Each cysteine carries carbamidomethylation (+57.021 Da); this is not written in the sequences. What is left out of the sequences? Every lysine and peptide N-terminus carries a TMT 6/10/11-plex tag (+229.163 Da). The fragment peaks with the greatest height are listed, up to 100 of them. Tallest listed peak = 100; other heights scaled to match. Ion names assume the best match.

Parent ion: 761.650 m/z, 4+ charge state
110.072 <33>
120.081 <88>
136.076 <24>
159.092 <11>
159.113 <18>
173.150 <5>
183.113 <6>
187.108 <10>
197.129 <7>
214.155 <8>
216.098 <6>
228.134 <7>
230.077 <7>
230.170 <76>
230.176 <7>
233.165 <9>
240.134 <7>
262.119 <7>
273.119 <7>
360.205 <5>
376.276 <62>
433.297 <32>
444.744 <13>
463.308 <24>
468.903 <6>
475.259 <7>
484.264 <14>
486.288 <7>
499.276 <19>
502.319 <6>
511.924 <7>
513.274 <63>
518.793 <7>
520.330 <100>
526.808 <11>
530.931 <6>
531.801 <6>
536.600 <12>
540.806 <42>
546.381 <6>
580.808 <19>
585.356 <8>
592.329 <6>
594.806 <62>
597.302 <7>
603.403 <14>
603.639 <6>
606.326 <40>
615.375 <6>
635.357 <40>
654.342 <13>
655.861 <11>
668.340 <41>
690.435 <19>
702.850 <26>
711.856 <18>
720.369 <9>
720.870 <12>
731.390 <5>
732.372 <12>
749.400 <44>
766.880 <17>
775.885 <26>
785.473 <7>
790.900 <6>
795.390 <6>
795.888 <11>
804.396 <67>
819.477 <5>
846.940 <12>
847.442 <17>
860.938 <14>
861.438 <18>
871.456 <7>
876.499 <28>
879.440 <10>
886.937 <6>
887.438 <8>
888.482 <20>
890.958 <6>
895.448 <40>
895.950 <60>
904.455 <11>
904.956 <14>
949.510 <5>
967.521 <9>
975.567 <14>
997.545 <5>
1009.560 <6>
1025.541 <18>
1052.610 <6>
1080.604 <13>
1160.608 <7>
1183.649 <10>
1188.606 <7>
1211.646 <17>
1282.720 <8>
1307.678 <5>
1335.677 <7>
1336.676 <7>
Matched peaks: y1 = 376.276; y2 = 463.308; y3 = 520.330; y4 = 635.357; y5 = 749.400; y7 = 1009.560; b5 = 888.482; b5²⁺ = 444.744; b6 = 1025.541; b6²⁺ = 513.274; b7 = 1188.606; b7²⁺ = 594.806; b8 = 1335.677; b8²⁺ = 668.340; b9²⁺ = 711.856; b10²⁺ = 775.885; b11²⁺ = 804.396; b11³⁺ = 536.600; b12²⁺ = 860.938; b13²⁺ = 904.455; y3-H2O = 502.319; y5-H2O = 731.390; y5-NH3 = 732.372; y6-NH3 = 879.440; b5-NH3 = 871.456; b9-H2O²⁺ = 702.850; b10-H2O²⁺ = 766.880; b11-H2O²⁺ = 795.390; b11-NH3²⁺ = 795.888; b13-H2O²⁺ = 895.448; a6 = 997.545; a7 = 1160.608; a8 = 1307.678; int(SV-CO) = 159.113; int(SV) = 187.108; int(SQ) = 216.098; int(VQ) = 228.134; int(ND) = 230.077; int(FN) = 262.119; int(SQG) = 273.119; imm. H = 110.072; imm. F = 120.081; imm. Y = 136.076; intact tag = 230.170; b12²⁺ isotope = 861.438; b13-H2O²⁺ isotope = 895.950; b13²⁺ isotope = 904.956; b8 isotope = 1336.676
Leading candidate: LREMEHYFSQGLSVQLFNDGSK
Reliability: almost certain, 99%
Alternative assignments: none
Mods: only the fixed ones; Intensity explained: 67%; Bond coverage: 15 of 21; Taxon: Homo sapiens; Neutral mass: 3042.571 Da; Stretches of unproven order: L1-E5, V14-Q15, L16-F17

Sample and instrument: This one is from Homo sapiens. Conditions of this sample: run type: fraction series; material: cells; fraction: 7. For digestion, trypsin was used. Fragmentation: HCD; instrument: Q Exactive HF.